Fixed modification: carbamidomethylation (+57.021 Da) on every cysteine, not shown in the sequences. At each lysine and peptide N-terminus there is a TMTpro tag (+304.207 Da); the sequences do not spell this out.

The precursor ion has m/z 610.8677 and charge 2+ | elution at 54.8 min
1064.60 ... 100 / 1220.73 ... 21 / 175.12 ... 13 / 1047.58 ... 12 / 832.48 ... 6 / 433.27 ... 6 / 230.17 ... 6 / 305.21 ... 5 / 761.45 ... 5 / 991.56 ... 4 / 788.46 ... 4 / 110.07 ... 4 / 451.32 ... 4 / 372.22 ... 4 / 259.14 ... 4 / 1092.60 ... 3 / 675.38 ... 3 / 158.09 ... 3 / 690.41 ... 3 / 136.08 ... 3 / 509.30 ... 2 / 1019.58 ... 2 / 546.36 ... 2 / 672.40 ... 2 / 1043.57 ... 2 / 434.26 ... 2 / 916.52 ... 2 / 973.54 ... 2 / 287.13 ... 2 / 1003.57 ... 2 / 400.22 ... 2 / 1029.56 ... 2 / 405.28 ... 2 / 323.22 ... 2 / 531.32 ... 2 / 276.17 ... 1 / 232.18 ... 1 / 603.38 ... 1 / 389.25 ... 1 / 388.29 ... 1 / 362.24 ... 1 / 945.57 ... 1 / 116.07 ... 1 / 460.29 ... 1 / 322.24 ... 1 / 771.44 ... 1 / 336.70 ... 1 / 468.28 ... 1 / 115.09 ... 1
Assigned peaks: 175.12 y1, 276.17 y2, 389.25 y3, 460.29 y4, 531.32 y5, 675.38 y7, 788.46 y8, 433.27 b1, 546.36 b2, 603.38 b3, 690.41 b4, 761.45 b5, 832.48 b6, 945.57 b7, 158.09 y1-NH3, 259.14 y2-NH3, 372.22 y3-NH3, 771.44 y8-NH3, 672.40 b4-H2O, 405.28 a1, 1220.73 precursor, 287.13 internal GSAA, 305.21 whole tag
Proposed peptide: QLGSAALTR
Confidence: 98%
PTMs: only the fixed ones
Monoisotopic mass: 1219.7209 Da
Error: -0.1 ppm
Share of listed intensity explained: 36%
Bonds covered: 8 of 8
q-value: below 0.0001
Source protein: ADP-ribosylation factor GTPase-activating protein 2 (Arfgap2, Q99K28)
Residues: 120-128
Protein's organism: Mus musculus
Observed mass: 1219.721 Da

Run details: Sample source (organism): Mus musculus. Sample details: material: chondrocytes; extract: total protein (unenriched); fraction: 05. Proteolysis: trypsin. The mass spectrometer used for acquisition was Orbitrap Fusion Lumos.